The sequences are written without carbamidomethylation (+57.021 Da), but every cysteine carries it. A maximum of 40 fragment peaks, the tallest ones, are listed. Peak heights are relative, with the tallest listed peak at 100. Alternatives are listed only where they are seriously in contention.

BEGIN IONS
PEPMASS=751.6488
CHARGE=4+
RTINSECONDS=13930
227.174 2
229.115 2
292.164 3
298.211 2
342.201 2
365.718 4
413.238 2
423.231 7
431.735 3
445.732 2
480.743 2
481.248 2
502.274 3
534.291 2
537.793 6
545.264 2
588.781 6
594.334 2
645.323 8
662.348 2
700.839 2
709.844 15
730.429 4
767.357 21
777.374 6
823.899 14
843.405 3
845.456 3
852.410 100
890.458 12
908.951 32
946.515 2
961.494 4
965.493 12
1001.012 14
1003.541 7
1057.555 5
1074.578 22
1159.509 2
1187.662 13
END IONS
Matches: {"YKELQDIIAILGLDELSEDDRQTVAR": 0.99}
Mods: none | Formula: C130H215N35O46 | Precursor error: +3.3 ppm | Intensity explained: 97% | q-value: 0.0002 | Stretches of unproven order: Y1-K2, E3-L4, R21-R26
Assigned peaks: [(730.429, "y6"), (365.718, "y6 2+"), (845.456, "y7"), (423.231, "y7 2+"), (480.743, "y8 2+"), (545.264, "y9 2+"), (588.781, "y10 2+"), (645.323, "y11 2+"), (709.844, "y12 2+"), (767.357, "y13 2+"), (823.899, "y14 2+"), (852.410, "y15 2+"), (908.951, "y16 2+"), (965.493, "y17 2+"), (1001.012, "y18 2+"), (1057.555, "y19 2+"), (292.164, "b2"), (534.291, "b4"), (662.348, "b5"), (777.374, "b6"), (890.458, "b7"), (445.732, "b7 2+"), (1003.541, "b8"), (502.274, "b8 2+"), (1074.578, "b9"), (537.793, "b9 2+"), (1187.662, "b10"), (594.334, "b10 2+"), (700.839, "y12-H2O 2+"), (843.405, "y15-H2O 2+"), (227.174, "internal II"), (229.115, "internal DI"), (298.211, "internal IIA"), (342.201, "internal DII"), (413.238, "internal DIIA"), (481.248, "y8 2+ 13C")]

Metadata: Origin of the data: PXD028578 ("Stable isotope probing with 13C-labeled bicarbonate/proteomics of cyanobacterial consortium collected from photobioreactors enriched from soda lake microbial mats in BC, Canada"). Taxon: Phormidium sp. OSCR. Experimental condition: material: cell pellet; treatment: 13C-bicarbonate (2% 13C); setting: stirred photobioreactor, 16:8 h light:dark. Proteins were proteolysed with trypsin. Setup: Q Exactive, HCD.